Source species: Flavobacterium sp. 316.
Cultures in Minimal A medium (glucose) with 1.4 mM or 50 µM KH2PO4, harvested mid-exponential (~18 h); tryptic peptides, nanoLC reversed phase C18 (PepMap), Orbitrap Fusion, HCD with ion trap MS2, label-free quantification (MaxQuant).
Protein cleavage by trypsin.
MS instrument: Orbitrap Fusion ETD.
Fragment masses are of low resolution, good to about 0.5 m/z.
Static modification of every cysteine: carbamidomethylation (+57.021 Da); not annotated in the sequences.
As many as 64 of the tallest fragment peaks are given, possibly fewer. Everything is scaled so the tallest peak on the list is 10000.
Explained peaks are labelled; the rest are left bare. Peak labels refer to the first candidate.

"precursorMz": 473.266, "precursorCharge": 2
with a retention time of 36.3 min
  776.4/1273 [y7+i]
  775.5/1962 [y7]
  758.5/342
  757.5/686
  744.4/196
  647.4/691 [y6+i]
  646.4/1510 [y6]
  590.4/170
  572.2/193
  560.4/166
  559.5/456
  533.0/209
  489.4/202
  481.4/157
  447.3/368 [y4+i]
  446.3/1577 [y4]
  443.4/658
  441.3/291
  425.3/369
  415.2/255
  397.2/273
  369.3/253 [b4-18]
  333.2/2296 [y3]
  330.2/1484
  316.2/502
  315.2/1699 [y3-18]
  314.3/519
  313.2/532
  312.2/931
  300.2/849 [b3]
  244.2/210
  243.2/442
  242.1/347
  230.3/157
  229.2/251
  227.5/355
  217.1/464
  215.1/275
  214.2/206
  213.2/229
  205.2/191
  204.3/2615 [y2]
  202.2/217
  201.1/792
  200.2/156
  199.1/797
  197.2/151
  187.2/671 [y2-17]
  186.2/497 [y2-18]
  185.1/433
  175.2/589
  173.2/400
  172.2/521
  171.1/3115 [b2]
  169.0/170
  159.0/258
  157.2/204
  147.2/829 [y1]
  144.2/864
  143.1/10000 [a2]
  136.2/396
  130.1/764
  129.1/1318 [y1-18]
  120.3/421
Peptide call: AVESLIEGK, leaning; else AVESLLEGK, doubtful
Precursor neutral mass: 944.517 Da